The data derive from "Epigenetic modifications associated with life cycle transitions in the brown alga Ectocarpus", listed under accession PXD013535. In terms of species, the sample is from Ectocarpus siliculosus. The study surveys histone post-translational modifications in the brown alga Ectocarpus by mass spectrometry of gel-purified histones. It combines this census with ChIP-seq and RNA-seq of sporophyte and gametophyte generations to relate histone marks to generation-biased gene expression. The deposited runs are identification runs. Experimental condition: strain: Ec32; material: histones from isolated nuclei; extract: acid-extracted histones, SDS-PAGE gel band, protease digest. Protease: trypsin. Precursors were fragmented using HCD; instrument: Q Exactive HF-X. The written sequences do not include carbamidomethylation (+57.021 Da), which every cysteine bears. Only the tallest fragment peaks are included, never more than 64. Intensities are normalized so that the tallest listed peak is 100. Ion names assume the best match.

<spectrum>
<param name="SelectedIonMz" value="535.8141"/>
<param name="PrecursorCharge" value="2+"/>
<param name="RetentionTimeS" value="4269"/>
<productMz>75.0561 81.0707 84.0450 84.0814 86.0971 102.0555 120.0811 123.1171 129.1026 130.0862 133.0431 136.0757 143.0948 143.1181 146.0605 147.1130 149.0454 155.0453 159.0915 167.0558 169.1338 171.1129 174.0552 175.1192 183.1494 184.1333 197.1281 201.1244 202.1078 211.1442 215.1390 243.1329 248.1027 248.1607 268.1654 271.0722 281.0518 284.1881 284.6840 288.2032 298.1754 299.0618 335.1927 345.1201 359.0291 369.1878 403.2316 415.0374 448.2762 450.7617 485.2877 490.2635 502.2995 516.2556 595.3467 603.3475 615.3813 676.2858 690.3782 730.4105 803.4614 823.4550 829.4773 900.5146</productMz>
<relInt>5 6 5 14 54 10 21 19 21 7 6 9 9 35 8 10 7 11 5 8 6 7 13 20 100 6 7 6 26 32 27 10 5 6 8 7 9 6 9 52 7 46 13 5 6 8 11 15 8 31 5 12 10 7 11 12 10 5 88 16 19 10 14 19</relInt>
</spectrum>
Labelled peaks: y1+ at 175.1192, y2+ at 288.2032, y3+ at 403.2316, y4+ at 490.2635, y5+ at 603.3475, y6+ at 690.3782, y7+ at 803.4614, y8+ at 900.5146, y8++ at 450.7617, b2+ at 171.1129, b3+ at 268.1654, a2+ at 143.1181, internal PIS at 298.1754, L/I immonium at 86.0971
Call: GLPISLSDLR
Est. probability: 99%
Alternative assignments: n/a
Modifications: none
Monoisotopic mass: 1069.6132 Da
Explained intensity: 37%
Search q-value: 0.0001
Protein: Uncharacterized protein (Esi_0008_0007, D7G6T8)
Residues: 230-239
Protein's organism: Ectocarpus siliculosus
Observed mass: 1069.614 Da
Residues whose order the peaks leave open: G1-L2